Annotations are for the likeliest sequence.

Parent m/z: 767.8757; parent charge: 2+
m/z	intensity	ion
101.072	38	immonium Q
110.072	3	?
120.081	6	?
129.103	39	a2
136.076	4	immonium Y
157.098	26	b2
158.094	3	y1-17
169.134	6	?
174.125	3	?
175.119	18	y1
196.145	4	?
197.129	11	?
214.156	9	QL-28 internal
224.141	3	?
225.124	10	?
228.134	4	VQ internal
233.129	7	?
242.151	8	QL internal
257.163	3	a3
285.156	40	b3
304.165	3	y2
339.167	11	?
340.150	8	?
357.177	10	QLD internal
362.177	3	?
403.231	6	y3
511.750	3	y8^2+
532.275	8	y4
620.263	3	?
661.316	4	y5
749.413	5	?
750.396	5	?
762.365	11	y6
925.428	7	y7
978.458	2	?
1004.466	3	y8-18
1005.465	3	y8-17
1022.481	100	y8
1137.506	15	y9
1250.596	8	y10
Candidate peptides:
1) GVQLDPYTEEVER (0.99)
Theoretical neutral mass: 1533.7311 Da
Error: +3.7 ppm
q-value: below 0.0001
Protein: DUF221 domain-containing protein (NCU06986, V5INW6)
Protein's organism: Neurospora crassa
Measured neutral mass: 1533.737 Da

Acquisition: Taxonomy: Neurospora crassa. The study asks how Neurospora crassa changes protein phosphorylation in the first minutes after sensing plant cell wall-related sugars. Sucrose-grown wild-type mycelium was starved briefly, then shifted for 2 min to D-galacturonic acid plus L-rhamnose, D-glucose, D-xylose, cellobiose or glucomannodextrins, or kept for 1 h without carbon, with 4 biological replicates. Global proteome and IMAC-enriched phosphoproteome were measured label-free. Recorded for this sample: strain: FGSC 2489; genotype: wild type; medium: Vogel's salts, pre-grown on 2% sucrose; treatment: D-xylose; dose: 2 mM; time: 2 minute. Cleaved with trypsin. Mass spectrometer used: Q Exactive.